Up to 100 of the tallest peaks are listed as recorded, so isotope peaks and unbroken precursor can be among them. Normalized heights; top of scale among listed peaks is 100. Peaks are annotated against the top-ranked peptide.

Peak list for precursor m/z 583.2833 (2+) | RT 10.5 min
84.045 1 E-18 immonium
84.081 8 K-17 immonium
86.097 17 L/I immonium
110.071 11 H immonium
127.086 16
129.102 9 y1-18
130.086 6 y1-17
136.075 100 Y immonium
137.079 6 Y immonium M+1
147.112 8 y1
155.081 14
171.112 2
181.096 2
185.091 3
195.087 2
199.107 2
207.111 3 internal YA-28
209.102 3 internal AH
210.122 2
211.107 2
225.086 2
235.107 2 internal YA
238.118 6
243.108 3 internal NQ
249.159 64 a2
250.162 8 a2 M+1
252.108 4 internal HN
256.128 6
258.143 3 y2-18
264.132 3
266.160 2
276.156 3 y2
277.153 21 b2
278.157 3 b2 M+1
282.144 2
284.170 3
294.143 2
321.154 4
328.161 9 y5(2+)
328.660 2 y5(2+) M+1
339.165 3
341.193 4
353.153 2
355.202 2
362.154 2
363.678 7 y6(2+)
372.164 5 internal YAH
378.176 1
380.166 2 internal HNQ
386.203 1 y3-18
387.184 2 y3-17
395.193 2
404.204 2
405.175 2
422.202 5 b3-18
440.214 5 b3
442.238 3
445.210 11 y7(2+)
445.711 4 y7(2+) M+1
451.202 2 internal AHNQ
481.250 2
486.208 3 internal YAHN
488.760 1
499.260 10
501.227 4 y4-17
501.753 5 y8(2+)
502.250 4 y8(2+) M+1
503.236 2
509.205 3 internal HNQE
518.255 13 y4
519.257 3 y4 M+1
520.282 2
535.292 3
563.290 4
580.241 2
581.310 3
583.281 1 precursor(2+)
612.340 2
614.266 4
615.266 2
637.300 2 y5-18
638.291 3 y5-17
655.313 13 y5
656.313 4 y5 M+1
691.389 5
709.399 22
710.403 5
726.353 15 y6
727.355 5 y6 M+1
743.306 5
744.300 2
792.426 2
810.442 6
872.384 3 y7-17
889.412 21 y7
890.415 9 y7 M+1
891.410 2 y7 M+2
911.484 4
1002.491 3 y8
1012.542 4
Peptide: YLYAHNQEK, 0.99
Mods: none
Formula: C53H76N14O16
Monoisotopic mass: 1164.5564 Da
Precursor mass error: -3.7 ppm
Species: Nitrospira moscoviensis
Order not shown by the fragments: N6-Q7
Likely interfering peptide: GPTTTPIGTGHK [z=2] - b2 155.081, b3 256.128, y2 284.170, y3 341.193, y4 442.238, y5 499.260, y6 612.340, y7 709.399, y8 810.442, y10 1012.542

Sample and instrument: organism=Nitrospira moscoviensis. Recorded for this sample: run type: fraction series; strain: M-1; genome: NZ_CP011801.1; material: cells; medium: NOB mineral salts medium with nitrite; setting: membrane bioreactor, steady state; extract: soluble protein fraction, high pH reversed-phase fractionated; fraction: high pH fraction 3. Proteins were subjected to digestion with trypsin. Instrument for these spectra: Q Exactive.